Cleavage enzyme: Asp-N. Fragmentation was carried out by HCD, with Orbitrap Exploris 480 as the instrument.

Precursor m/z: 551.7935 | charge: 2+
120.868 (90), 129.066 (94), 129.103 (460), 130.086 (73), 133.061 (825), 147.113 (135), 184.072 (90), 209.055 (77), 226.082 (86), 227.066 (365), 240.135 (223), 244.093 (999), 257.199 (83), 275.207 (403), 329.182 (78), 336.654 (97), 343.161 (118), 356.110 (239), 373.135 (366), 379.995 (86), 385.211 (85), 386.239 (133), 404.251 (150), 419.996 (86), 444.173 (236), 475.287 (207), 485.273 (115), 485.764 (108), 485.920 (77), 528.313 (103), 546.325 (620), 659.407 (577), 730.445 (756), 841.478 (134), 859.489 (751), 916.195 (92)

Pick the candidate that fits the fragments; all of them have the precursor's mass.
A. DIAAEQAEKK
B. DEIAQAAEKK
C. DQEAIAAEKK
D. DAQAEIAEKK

C, that is, DQEAIAAEKK.

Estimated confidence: near certain, 99%
Marked peaks: {"129.103": "y1-H2O", "130.086": "y1-NH3", "147.113": "y1", "226.082": "b2-H2O", "227.066": "b2-NH3", "244.093": "b2", "257.199": "y2-H2O", "275.207": "y2", "329.182": "int(AEK)", "356.110": "b3-NH3", "373.135": "b3", "385.211": "int(EAIA)", "386.239": "y3-H2O", "404.251": "y3", "444.173": "b4", "475.287": "y4", "485.273": "y9-H2O 2+", "485.764": "y9-NH3 2+", "528.313": "y5-H2O", "546.325": "y5", "659.407": "y6", "730.445": "y7", "841.478": "y8-H2O", "859.489": "y8"}